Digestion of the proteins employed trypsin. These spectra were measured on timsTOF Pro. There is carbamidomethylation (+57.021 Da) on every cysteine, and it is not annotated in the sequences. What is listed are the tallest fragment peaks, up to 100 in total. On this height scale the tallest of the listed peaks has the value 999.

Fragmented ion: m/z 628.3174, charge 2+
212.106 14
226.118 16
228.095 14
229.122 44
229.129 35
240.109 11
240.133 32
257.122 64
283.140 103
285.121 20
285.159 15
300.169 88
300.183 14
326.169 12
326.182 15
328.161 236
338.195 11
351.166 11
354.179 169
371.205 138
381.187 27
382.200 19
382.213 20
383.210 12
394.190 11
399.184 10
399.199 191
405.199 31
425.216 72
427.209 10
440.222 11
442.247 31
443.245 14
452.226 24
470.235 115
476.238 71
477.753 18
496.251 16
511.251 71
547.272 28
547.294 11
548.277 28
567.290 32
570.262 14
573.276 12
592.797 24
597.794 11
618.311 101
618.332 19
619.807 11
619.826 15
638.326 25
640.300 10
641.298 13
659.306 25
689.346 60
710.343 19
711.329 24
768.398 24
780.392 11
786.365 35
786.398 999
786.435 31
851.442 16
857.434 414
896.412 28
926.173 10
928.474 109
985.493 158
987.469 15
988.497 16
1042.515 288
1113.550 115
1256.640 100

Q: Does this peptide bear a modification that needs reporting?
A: None to report.

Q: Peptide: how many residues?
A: Its length is 15 residues.

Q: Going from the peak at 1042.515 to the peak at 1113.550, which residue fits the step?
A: Between the peaks lies a gap of 71.035, matching alanine (A), for which the residue mass is 71.037.

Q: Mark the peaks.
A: 240.133 = internal AAP | 257.122 = internal AAGG | 328.161 = b5 | 371.205 = a6 | 381.187 = b6-H2O | 399.199 = b6 | 405.199 = y3 | 452.226 = b7-H2O | 470.235 = b7 | 476.238 = y4 | 511.251 = internal PAAAAE | 547.272 = y5 | 548.277 = y13-H2O^2 | 567.290 = b8 | 592.797 = y14^2 | 618.311 = y6 | 619.807 = prec-NH3^2 | 638.326 = b9 | 689.346 = y7 | 780.392 = b11 | 786.398 = y8 | 851.442 = b12 | 857.434 = y9 | 928.474 = y10 | 985.493 = y11 | 1042.515 = y12 | 1113.550 = y13

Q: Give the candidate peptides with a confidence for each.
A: AAAGGAAPAAAAEEK
Chance of being right: 99%
Close rivals: none